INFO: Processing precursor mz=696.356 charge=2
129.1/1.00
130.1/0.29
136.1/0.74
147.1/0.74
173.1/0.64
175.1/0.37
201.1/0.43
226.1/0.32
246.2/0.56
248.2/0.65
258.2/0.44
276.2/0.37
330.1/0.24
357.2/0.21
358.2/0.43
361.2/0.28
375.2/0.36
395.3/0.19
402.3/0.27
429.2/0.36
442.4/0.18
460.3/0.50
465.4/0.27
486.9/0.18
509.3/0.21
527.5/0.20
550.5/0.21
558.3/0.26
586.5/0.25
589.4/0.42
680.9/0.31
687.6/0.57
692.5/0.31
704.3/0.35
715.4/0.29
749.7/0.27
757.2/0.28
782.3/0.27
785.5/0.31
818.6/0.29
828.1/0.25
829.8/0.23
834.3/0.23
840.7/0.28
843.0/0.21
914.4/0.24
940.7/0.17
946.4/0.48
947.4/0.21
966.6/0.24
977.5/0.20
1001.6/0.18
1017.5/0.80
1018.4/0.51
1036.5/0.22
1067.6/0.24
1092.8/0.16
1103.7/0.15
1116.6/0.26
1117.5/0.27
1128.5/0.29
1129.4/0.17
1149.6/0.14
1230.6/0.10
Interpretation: QFVAEDLEVDVK (prob. 99%)
Formula: C62H98N14O22
Calculated monoisotopic mass: 1390.6980 Da
Matched intensity: 48%
Backbone bonds with an ion: 8 of 11
Annotated peaks:
| m/z | ion |
|---|---|
| 129.1 | y1-H2O |
| 147.1 | y1 |
| 246.2 | y2 |
| 248.2 | a2 |
| 258.2 | b2-H2O |
| 276.2 | b2 |
| 357.2 | b3-H2O |
| 358.2 | b3-NH3 |
| 361.2 | y3 |
| 375.2 | b3 |
| 429.2 | b4-NH3 |
| 460.3 | y4 |
| 509.3 | y9(2+) |
| 558.3 | b5-NH3 |
| 589.4 | y5 |
| 687.6 | precursor-H2O(2+) |
| 914.4 | b8-H2O |
| 946.4 | y8 |
| 947.4 | y8 M+1 |
| 1017.5 | y9 |
| 1018.4 | y9 M+1 |
| 1116.6 | y10 |
| 1128.5 | b10-H2O |

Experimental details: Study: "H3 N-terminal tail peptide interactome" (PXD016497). Biological source: Xenopus laevis. Digestion enzyme: trypsin. Instrument: Orbitrap Fusion; fragmentation: HCD. Low-resolution MS/MS; allow 0.5 m/z on fragment masses.